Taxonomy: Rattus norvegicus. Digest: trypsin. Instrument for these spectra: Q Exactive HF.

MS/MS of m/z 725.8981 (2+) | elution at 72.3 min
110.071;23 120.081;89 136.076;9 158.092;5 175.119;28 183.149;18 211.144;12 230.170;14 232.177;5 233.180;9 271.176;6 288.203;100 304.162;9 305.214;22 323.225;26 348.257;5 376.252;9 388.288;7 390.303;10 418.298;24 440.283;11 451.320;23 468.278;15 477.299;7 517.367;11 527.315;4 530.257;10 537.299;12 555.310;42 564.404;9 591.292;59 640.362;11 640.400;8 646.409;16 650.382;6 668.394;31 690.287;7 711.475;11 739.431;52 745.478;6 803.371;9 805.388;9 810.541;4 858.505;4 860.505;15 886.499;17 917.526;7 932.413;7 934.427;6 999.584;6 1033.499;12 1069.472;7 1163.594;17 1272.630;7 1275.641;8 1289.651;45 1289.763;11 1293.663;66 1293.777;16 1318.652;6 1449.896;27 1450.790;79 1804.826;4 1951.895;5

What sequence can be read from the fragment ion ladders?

The precursor ion (m/z 725.8981, charge 2+) has a neutral mass of 1449.782 Da.

y ions read from the C-terminal end; the starting point is water plus a proton (19.018):
y1 175.119: +156.101 = R
y2 288.203: +113.084 = L/I
y(n) 591.292: +303.089 = residues not identified by this step
y(n) 805.388: +214.096 = a mass that would fit D + V
y(n) 934.427: +129.039 = E
y(n) 1033.499: +99.072 = V
From the last y ion to the whole peptide (MH+): 417.29 = L/I with the terminal +304.21

b fragments, read from the N-terminus, starting with one proton (1.007):
b1 418.298: +417.291 = L/I with the terminal +304.21
b2 517.367: +99.069 = V
b3 646.409: +129.042 = E
b4 745.478: +99.069 = V
b5 860.505: +115.027 = D
b6 917.526: +57.021 = G
b8 1163.594: +246.068 = a mass that would fit D + M
Delta (MH+ - H2O - last b): 269.18 = a mass that would fit L/I + R

Reading, N- to C-terminus: [+304.2071]-LVEVDG<gap 246.068>LR (unresolved stretches are given as masses). Each L may be isoleucine.

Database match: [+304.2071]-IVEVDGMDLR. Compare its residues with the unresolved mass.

- MD: calculated 246.067, observed 246.068
Its calculated mass is 1449.782 Da, and the precursor gives 1449.782.

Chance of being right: 0.99
Peaks accounted for: 175.12 = y1; 288.20 = y2; 591.29 = y5; 805.39 = y7; 934.43 = y8; 1033.50 = y9; 418.30 = b1; 517.37 = b2; 646.41 = b3; 745.48 = b4; 860.51 = b5; 917.53 = b6; 1163.59 = b8; 158.09 = y1-NH3; 271.18 = y2-NH3; 390.30 = a1; 1450.79 = precursor; 305.21 = tag ion